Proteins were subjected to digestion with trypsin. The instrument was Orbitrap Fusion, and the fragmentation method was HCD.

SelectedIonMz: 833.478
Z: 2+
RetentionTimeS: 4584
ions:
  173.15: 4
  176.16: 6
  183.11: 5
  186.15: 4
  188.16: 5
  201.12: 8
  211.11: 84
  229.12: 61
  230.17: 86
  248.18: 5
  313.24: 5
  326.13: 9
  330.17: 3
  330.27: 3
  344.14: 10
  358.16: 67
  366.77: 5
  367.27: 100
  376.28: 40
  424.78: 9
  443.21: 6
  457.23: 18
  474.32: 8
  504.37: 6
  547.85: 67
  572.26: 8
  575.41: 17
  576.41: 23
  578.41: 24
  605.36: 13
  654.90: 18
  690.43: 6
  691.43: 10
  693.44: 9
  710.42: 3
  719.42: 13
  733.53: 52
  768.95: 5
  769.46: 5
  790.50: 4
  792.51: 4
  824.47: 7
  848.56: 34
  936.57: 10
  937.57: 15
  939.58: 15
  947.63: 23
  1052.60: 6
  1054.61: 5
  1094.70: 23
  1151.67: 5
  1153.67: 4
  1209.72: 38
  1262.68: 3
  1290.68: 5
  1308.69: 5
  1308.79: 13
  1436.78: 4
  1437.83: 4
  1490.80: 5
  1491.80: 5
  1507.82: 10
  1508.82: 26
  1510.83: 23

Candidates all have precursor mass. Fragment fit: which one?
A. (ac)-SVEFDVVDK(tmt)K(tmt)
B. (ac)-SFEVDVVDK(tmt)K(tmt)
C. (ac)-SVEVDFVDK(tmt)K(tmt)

Pick C, (ac)-SVEVDFVDK(tmt)K(tmt).

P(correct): 99%
Fragment ions: y1 = 376.28; y2 = 733.53; y3 = 848.56; y4 = 947.63; y5 = 1094.70; y5^2 = 547.85; y6 = 1209.72; y6^2 = 605.36; y7 = 1308.79; y7^2 = 654.90; y8 = 1437.83; y8^2 = 719.42; y9^2 = 768.95; b2 = 229.12; b3 = 358.16; b4 = 457.23; b5 = 572.26; b9 = 1290.68; y8-H2O^2 = 710.42; b2-H2O = 211.11; a2 = 201.12; a3 = 330.17; a9 = 1262.68; precursor-H2O^2 = 824.47; int(EVD-H2O) = 326.13; int(EVD) = 344.14; int(VEVD) = 443.21; cleaved tag = 230.17; y9^2+i = 769.46